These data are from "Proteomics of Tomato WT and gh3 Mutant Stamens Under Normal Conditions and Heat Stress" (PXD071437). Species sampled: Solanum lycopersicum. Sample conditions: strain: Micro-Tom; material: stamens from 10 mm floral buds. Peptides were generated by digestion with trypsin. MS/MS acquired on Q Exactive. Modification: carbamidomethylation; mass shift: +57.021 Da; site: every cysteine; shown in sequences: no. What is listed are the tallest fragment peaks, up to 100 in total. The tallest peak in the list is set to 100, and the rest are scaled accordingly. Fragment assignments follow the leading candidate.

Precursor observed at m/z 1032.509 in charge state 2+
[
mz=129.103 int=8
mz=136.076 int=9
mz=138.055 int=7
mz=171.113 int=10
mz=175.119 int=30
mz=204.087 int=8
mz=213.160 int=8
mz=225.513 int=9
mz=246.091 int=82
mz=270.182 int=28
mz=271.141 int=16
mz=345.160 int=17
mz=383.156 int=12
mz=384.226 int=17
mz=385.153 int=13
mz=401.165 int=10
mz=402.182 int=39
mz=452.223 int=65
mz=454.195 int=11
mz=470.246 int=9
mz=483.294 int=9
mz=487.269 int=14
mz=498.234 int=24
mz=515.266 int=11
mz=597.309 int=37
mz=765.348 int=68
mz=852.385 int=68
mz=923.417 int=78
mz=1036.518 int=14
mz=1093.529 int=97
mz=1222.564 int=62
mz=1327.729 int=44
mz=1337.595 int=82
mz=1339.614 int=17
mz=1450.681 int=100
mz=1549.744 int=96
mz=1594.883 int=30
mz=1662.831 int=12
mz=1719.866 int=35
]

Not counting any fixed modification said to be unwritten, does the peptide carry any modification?
Negative.

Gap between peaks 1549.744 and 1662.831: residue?
The difference is 113.087, which corresponds to leucine or isoleucine (L/I), residue mass 113.084.

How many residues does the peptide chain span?
Number of residues: 19.

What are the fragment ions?
y1 +R: 175.12
y3 +NY: 452.22
y6 +PTD: 765.35
y7 +S: 852.39
y8 +A: 923.42
y9 +L: 1036.52
y10 +G: 1093.53
y11 +E: 1222.56
y12 +D: 1337.60
y13 +L: 1450.68
y14 +V: 1549.74
y15 +I: 1662.83
y16 +G: 1719.87
b2 +MN: 246.09
b3 +V: 345.16
b4 +G: 402.18
b5 +I: 515.27
b4-NH3: 385.15
b5-NH3: 498.23
b6-NH3: 597.31
a5: 487.27
int. GI: 171.11
int. IV: 213.16
int. VGI: 270.18
int. NVG: 271.14
int. NVGI: 384.23
int. SPTD: 401.17
Imm-Y: 136.08

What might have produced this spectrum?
{"MNVGIVLDEGLASPTDNYR": "almost certain"}

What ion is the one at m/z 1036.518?
The peak at m/z 1036.518 is the ion y9, which here means the last 9 residues (LASPTDNYR), charge 1+.

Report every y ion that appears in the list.
y1, y3, y6, y7, y8, y9, y10, y11, y12, y13, y14, y15 and y16.